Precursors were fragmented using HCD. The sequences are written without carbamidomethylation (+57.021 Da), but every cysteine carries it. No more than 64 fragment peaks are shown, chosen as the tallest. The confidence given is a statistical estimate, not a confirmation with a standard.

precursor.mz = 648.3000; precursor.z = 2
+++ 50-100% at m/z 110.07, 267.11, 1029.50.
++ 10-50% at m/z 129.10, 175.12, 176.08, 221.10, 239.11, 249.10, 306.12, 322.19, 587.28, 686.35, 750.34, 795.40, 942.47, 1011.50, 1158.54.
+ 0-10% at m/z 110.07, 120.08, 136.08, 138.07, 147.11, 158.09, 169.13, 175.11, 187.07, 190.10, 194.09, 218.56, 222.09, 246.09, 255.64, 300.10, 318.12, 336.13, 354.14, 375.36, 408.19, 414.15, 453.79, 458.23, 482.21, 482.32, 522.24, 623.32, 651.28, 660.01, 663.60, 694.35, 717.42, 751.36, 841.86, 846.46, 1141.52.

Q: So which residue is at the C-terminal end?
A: R (arginine).

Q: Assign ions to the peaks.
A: y1 +R 175.12 | y2 +F 322.19 | y5 +TAE 623.32 | y6 +A 694.35 | y7 +T 795.40 | y8 +F 942.47 | y9 +S 1029.50 | y10 +E 1158.54 | b2 +HE 267.11 | b3 +S 354.14 | y1-NH3 158.09 | y9-H2O 1011.50 | y10-NH3 1141.52 | b2-H2O 249.10 | b3-H2O 336.13 | a2 239.11 | Imm-H 110.07 | Imm-F 120.08

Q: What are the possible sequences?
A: HESFTATAEFR - high, 90%

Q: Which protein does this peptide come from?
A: Ras-related protein Ral-B (RALB, P11234), residues 98 to 108.